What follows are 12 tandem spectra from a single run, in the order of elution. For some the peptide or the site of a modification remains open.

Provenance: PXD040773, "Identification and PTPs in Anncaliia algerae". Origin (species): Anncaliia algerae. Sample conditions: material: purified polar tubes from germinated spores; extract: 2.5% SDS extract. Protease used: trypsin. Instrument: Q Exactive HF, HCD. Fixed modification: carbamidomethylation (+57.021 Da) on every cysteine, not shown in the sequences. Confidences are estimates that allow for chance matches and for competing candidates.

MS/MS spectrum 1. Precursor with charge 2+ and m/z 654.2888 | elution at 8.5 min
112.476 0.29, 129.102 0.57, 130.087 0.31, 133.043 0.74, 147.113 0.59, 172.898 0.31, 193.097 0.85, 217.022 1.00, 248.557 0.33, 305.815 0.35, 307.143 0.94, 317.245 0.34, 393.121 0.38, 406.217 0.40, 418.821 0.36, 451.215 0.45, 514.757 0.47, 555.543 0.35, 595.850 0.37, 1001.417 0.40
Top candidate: GYGEHETQVCK - strong
Modifications: only the fixed ones | Molecular formula: C54H82N16O20S | Matched intensity: 53% | Organism: Anncaliia algerae
Fragment matches: y1-18 (129.102); y1-17 (130.087); imm. C(cam) (133.043); y1 (147.113); a2 (193.097); y2 (307.143); y3 (406.217); y7^2+ (451.215); b9 (1001.417)

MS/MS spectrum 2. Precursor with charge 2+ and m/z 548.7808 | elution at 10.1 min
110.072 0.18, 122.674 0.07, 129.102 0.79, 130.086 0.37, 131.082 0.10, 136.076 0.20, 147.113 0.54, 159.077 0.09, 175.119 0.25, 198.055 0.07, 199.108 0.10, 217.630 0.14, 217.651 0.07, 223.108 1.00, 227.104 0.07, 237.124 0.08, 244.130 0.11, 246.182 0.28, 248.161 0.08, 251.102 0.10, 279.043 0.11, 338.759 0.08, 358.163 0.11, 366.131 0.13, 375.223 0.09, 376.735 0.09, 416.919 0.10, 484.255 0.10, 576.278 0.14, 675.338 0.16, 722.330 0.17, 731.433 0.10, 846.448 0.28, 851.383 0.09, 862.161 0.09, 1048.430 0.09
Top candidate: SYDKEVEVK - very strong
Modifications: none | Molecular formula: C48H77N11O18 | Matched intensity: 66% | Organism: Anncaliia algerae
Fragment matches: y1-18 (129.102); y1-17 (130.086); imm. Y (136.076); y1 (147.113); a2 (223.108); internal DK (244.130); y2 (246.182); b2 (251.102); internal EVE (358.163); b3 (366.131); y3 (375.223); b6 (722.330); y6 (731.433); y7 (846.448); b7 (851.383)

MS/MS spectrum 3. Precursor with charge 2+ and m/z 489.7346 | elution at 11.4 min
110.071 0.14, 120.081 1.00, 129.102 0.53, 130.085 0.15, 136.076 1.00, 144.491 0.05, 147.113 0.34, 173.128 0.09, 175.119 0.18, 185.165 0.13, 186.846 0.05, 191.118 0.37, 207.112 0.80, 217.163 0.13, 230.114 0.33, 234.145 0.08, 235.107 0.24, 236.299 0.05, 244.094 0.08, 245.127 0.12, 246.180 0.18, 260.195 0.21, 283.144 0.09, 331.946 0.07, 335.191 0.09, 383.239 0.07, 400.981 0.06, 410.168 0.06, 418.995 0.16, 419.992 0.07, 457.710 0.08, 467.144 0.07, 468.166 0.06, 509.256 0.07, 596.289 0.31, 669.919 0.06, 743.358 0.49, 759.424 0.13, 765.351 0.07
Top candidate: AYFSSSTSK as its M+1 isotope - very strong
Modifications: none | Molecular formula: C43H64N10O16 | Matched intensity: 62% | Organism: Anncaliia algerae
Fragment matches: imm. F (120.081); y1-18 (129.102); y1-17 (130.085); imm. Y (136.076); y1 (147.113); a2 (207.112); y2 (234.145); b2 (235.107); y3 (335.191); y5 (509.256); y6 (596.289); y7 (743.358)

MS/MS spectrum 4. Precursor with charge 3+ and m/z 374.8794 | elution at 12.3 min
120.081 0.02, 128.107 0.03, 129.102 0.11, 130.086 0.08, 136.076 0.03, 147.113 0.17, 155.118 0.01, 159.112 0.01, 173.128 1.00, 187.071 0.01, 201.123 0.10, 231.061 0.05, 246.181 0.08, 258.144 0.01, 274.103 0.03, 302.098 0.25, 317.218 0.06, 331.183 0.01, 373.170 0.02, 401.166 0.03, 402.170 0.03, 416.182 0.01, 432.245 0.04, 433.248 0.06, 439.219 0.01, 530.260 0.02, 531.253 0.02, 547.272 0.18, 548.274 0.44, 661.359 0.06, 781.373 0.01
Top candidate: VIKDNLYEK as its M+1 isotope - moderate
Fragment matches: y1-18 (129.102); y1-17 (130.086); imm. Y (136.076); y1 (147.113); y2-18 (258.144); y3 (439.219); y6 (781.373)

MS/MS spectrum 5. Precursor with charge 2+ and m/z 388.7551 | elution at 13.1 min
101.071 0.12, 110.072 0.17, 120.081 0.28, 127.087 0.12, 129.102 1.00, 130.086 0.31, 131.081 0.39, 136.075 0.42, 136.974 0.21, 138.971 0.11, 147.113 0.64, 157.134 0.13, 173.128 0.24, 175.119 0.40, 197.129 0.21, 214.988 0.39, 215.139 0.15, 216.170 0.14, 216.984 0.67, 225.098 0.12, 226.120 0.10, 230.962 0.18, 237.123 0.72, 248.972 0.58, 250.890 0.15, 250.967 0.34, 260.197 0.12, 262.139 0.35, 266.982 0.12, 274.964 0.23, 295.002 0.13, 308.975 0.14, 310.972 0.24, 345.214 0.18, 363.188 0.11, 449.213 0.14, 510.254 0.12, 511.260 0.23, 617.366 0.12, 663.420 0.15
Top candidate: no peptide assigned

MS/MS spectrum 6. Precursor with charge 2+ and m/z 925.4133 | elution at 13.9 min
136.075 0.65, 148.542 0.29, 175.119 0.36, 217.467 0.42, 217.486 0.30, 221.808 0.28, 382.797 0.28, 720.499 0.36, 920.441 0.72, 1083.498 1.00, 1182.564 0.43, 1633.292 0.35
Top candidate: YSNDSTVYTQENTTAR - strong
Modifications: none | Molecular formula: C76H116N22O32 | Matched intensity: 58% | Organism: Anncaliia algerae
Fragment matches: imm. Y (136.075); y1 (175.119); y8 (920.441); y9 (1083.498); y10 (1182.564)

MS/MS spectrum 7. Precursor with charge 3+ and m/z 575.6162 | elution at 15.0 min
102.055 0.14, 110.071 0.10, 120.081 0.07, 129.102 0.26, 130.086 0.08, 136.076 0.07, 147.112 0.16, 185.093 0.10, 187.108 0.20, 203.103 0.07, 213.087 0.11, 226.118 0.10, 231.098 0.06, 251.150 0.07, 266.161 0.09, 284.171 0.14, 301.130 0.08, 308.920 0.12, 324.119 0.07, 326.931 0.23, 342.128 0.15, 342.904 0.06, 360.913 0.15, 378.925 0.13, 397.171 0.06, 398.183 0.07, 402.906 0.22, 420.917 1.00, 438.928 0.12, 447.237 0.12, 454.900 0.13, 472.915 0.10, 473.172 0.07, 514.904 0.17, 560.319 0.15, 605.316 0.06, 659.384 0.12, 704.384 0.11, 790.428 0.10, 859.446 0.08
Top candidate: LHM[+15.9949]PGENPQVSEEIK as its M+1 isotope - strong
Modifications: oxidation on M3 | Molecular formula: C73H118N20O26S | Matched intensity: 19% | Organism: Anncaliia algerae
Fragment matches: imm. E (102.055); imm. H (110.071); y1-18 (129.102); y1-17 (130.086); y1 (147.112); b2 (251.150); b3 (398.183); y5 (605.316); y6 (704.384)

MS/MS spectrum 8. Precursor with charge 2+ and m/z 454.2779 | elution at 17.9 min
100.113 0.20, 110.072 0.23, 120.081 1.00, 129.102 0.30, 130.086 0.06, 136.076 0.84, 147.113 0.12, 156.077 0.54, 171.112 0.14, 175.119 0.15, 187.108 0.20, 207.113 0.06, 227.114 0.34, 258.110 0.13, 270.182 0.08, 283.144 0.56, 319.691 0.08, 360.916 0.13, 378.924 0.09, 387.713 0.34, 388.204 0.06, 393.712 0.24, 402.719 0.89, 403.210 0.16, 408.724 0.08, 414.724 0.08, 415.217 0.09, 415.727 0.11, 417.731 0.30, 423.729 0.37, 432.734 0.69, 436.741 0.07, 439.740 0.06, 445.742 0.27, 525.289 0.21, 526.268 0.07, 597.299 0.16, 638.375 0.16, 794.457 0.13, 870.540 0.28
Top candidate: IGVLGVHGR - moderate
Fragment matches: imm. H (110.072); b2 (171.112); y1 (175.119); b3 (270.182); y6^2+ (319.691); y5 (525.289); y6 (638.375); y8 (794.457)

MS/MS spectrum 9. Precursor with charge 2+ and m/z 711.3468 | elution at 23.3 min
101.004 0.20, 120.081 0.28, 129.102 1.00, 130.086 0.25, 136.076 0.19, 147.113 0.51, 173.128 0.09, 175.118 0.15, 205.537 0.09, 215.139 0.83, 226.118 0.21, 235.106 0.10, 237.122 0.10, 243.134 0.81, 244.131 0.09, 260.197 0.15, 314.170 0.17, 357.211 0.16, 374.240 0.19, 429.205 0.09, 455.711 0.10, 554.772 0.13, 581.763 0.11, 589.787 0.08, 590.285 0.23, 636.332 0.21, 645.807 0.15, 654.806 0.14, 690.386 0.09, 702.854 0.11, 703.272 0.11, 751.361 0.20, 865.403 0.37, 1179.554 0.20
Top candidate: LEADKNDFDNLK - very strong
Modifications: none | Molecular formula: C61H96N16O23 | Matched intensity: 78% | Organism: Anncaliia algerae
Fragment matches: imm. F (120.081); y1-18 (129.102); y1-17 (130.086); y1 (147.113); a2 (215.139); b2 (243.134); internal DK (244.131); y2 (260.197); b3 (314.170); y3-17 (357.211); y3 (374.240); b4 (429.205); y9^2+ (554.772); y10^2+ (590.285); y5 (636.332); y11-18^2+ (645.807); y11^2+ (654.806); y6 (751.361); y7 (865.403); y10 (1179.554)

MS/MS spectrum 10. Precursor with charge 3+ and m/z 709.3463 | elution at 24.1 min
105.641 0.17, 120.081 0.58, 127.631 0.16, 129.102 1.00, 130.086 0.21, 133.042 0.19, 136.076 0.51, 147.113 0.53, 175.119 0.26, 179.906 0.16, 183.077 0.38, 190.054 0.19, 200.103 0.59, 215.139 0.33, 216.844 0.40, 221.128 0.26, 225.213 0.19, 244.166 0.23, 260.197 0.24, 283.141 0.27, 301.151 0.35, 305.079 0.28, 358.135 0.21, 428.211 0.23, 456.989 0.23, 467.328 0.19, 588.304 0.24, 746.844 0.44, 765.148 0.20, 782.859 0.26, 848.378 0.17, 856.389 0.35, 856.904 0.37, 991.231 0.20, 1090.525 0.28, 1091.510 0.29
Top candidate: AQTLFSSDGKLEQCDNALK as its M+1 isotope - strong
Modifications: only the fixed ones | Molecular formula: C89H145N25O33S | Matched intensity: 49% | Organism: Anncaliia algerae
Fragment matches: imm. F (120.081); y1-18 (129.102); y1-17 (130.086); imm. C(cam) (133.042); y1 (147.113); b2-17 (183.077); b2 (200.103); y2 (260.197); b3-18 (283.141); b3 (301.151); y14^2+ (782.859); y7 (848.378); y15^2+ (856.389); y9 (1090.525)

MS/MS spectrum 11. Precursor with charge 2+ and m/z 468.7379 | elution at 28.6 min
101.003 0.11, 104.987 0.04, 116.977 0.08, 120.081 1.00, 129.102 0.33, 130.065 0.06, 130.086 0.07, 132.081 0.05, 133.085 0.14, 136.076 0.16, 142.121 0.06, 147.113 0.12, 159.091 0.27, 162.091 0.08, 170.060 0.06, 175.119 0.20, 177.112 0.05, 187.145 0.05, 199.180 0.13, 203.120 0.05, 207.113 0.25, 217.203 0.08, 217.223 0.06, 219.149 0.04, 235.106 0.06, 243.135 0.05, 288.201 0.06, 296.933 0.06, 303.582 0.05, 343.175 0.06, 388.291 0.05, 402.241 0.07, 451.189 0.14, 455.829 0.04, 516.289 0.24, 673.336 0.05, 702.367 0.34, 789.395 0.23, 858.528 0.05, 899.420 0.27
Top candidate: FSWNNLR - very strong
Modifications: none | Molecular formula: C43H61N13O11 | Matched intensity: 52% | Organism: Anncaliia algerae
Fragment matches: imm. F (120.081); imm. W (159.091); y1 (175.119); a2 (207.113); b2 (235.106); y2 (288.201); y5-17^2+ (343.175); y3 (402.241); y4 (516.289); y5 (702.367); y6 (789.395)

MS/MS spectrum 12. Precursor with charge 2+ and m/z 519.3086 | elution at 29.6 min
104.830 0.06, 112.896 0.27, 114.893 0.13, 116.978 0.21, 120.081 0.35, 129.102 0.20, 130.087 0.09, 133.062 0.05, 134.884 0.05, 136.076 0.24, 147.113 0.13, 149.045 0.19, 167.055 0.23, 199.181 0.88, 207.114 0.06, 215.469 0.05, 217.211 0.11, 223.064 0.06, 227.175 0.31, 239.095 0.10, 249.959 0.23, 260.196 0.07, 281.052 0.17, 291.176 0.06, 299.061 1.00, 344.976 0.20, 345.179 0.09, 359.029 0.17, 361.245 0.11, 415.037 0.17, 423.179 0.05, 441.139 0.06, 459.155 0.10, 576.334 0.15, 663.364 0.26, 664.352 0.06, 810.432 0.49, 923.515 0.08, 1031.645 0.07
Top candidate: LLFSSQTLK as its M+1 isotope - very strong
Modifications: none | Molecular formula: C48H81N11O14 | Matched intensity: 42% | Organism: Anncaliia algerae
Fragment matches: imm. F (120.081); y1-18 (129.102); y1-17 (130.087); y1 (147.113); a2 (199.181); b2 (227.175); y2 (260.196); y3 (361.245); y5 (576.334); y6 (663.364); y7 (810.432); y8 (923.515)